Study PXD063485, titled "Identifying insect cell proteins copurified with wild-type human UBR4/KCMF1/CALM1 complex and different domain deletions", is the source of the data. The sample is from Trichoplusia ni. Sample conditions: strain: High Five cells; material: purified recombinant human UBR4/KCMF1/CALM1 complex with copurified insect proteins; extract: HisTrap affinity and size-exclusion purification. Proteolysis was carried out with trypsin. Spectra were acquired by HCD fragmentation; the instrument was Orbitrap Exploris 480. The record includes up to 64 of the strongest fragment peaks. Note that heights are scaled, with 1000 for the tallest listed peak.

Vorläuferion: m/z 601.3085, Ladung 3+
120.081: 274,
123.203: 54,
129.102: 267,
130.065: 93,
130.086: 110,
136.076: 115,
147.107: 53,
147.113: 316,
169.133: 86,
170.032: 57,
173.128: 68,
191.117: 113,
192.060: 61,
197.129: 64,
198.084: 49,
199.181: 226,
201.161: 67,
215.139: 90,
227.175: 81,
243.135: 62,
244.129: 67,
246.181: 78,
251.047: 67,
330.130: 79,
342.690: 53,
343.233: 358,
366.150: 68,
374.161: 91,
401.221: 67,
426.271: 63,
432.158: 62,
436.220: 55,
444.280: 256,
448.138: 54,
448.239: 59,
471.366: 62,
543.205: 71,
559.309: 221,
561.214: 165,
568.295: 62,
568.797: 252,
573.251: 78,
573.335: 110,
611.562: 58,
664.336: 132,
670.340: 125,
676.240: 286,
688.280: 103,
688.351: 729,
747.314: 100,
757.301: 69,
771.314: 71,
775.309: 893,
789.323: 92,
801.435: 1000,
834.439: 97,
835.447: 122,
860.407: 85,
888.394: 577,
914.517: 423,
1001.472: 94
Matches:
* SDDKDDVIIIEDTPVK (confidence 0.99)
Molecular formula: C77H128N18O31 | Calculated monoisotopic mass: 1800.8993 Da | Share of listed intensity explained: 71%
Fragment matches:
147.11,y1
246.18,y2
343.23,y3
444.28,y4
559.31,y5
688.35,y6
801.44,y7
401.22,y7^2
914.52,y8
561.21,b5
676.24,b6
775.31,b7
888.39,b8
1001.47,b9
129.10,y1-H2O
130.09,y1-NH3
426.27,y4-H2O
670.34,y6-H2O
543.21,b5-H2O
757.30,b7-H2O
747.31,a7
169.13,PV-CO internal
197.13,PV internal
199.18,II-CO internal
215.14,IE-CO internal
227.18,II internal
243.14,IE internal
244.13,DK internal
330.13,DDV internal